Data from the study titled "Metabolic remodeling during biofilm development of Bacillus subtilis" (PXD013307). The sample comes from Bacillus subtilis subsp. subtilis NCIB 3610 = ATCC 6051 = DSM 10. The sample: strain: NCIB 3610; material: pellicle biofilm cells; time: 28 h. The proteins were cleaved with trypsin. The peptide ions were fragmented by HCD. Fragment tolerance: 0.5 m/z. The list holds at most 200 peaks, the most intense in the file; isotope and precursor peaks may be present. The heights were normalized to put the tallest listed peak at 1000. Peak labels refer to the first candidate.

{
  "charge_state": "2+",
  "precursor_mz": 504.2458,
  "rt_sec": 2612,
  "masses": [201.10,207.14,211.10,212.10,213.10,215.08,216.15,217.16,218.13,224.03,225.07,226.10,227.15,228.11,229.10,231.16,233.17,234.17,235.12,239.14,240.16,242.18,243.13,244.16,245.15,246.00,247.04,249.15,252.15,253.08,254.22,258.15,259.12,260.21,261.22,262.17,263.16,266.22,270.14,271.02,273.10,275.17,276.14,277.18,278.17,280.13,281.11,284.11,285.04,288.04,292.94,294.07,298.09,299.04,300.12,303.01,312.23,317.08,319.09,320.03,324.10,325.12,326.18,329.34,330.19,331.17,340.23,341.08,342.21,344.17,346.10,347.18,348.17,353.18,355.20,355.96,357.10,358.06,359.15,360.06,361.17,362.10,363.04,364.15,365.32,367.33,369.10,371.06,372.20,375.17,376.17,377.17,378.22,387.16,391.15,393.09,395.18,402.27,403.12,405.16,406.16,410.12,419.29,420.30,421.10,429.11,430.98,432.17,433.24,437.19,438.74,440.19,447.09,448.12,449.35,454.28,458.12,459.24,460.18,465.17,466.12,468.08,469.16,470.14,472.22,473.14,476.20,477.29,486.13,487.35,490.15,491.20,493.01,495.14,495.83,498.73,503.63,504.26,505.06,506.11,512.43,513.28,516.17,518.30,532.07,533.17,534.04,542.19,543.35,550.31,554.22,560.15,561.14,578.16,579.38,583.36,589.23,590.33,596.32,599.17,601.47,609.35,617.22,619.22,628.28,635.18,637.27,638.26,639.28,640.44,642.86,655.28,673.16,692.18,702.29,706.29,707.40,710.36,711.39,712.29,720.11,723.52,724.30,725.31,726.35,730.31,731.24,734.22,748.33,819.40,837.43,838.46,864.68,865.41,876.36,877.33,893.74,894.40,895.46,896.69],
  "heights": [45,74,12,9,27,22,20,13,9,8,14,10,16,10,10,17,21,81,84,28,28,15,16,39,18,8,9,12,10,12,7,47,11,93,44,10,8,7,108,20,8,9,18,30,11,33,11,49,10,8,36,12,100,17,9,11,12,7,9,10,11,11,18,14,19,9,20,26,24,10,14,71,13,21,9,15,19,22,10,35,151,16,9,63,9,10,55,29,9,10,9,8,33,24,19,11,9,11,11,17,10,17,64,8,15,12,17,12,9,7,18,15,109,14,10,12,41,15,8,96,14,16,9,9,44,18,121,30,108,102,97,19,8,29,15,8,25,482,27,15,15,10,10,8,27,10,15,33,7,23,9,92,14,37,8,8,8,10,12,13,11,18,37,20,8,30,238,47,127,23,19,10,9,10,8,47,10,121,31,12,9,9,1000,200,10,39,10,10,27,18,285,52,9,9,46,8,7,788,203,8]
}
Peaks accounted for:
639.28  y5
710.36  y6
476.20  y4
270.14  a2
298.09  b2
234.17  y2
347.18  y3
369.10  b3
280.13  b2-H2O
711.39  y6 13C
477.29  y4 13C
341.08  a3
640.44  y5 13C
Ranked matches:
1) [Gln->pyro-Glu]-QWAYELSK, 90%
Chemical formula: C48H66N10O14
Theoretical neutral mass: 1006.4760 Da
Mass error: +1.0 ppm
Backbone bonds with an ion: 5 of 7
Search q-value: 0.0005
Source protein: Succinate dehydrogenase iron-sulfur subunit (sdhB, P08066)
Observed mass: 1006.477 Da